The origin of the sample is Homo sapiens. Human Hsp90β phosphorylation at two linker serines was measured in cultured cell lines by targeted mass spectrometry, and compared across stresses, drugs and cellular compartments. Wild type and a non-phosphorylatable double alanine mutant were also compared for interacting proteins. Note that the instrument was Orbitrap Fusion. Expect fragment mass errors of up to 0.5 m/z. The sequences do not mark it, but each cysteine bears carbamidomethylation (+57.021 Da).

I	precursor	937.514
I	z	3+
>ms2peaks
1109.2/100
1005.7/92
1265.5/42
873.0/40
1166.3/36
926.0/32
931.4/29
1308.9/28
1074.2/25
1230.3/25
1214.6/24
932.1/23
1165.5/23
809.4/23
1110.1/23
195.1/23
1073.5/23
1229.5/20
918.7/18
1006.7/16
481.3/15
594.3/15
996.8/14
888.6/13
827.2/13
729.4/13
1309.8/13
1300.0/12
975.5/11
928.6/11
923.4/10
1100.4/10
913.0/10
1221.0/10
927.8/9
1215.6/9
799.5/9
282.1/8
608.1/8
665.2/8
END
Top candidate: none found